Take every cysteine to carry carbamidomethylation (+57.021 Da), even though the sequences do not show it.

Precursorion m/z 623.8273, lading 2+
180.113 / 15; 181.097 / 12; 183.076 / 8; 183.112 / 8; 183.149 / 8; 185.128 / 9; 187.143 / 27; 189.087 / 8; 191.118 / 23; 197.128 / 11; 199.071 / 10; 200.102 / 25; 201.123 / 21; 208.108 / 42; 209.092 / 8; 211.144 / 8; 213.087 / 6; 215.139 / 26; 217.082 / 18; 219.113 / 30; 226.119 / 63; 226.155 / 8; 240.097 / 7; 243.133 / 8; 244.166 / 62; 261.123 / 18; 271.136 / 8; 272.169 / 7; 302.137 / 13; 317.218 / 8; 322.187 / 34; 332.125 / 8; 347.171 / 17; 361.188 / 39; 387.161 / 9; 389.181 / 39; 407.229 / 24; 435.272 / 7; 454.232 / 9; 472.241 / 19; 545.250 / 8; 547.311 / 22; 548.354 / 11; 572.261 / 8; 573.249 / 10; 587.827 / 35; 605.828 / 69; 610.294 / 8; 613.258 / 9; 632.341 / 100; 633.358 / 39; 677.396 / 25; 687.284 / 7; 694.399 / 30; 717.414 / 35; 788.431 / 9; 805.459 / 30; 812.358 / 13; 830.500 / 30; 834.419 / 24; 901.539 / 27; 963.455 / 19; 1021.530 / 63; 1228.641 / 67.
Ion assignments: 322.187 y2 +FR, 435.272 y3 +L, 548.354 y4 +L, 677.396 y5 +E, 805.459 y6 +Q, 1021.530 y8 +SE, 226.119 b2 +QP, 788.431 y6-17, 208.108 b2-18, 209.092 b2-17
Possible identities:
1. QPSEQELLFR - very strong
PTMs: none
Elemental formula: C55H87N15O18
Calculated mass: 1245.6354 Da
Cleavages seen: 6 of 9
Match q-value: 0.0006
Protein match: Histone deacetylase 4 (HDAC4, P56524)
Order not shown by the fragments: Q1-P2, S3-E4, F9-R10

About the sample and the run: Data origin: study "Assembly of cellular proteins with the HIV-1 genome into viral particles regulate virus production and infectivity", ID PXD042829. The sample was prepared from Homo sapiens. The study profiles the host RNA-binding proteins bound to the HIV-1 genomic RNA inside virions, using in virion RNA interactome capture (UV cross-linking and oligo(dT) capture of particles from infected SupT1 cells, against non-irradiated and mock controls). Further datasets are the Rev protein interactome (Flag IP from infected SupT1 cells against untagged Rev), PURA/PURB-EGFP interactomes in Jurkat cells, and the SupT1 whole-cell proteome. The sample: strain: SupT1; material: Flag immunoprecipitate from cell lysate. The peptides come from proteins digested with trypsin. The experiment used Q Exactive as its mass spectrometer. Fragments with a clear isotope pattern were recalculated as singly charged ions.